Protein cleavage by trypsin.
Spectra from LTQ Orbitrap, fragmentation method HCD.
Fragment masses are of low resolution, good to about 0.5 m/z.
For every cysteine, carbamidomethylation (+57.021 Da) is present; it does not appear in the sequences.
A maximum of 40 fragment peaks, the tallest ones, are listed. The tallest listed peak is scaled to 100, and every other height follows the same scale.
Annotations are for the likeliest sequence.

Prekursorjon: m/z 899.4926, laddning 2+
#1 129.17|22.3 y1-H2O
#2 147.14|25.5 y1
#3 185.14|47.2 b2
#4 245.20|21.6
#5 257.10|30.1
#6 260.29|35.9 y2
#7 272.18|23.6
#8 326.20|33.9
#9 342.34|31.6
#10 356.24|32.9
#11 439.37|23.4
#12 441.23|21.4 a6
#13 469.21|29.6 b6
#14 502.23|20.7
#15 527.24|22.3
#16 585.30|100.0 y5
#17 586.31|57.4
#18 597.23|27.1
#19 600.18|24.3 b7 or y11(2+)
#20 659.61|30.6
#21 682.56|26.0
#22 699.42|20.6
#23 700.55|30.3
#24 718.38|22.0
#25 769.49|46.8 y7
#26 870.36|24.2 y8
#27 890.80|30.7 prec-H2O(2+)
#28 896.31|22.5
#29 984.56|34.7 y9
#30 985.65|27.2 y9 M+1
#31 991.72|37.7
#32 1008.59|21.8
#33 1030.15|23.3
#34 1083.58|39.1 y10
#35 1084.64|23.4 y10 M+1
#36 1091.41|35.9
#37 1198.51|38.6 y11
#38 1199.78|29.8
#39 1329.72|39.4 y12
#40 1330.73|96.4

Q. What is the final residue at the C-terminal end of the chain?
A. K = lysine.

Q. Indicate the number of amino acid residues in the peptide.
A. It contains 18 residues.

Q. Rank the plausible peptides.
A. IAAGGVMDVNTALPEVLK - 0.99

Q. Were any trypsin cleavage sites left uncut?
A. Missed cleavages: none.

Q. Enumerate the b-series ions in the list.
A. b2 and b6.

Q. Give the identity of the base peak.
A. The peak at m/z 585.30 is the ion y5, which here means the last 5 residues (PEVLK), charge 1+.

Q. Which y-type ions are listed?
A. y1, y2, y5, y7, y8, y9, y10, y11 and y12.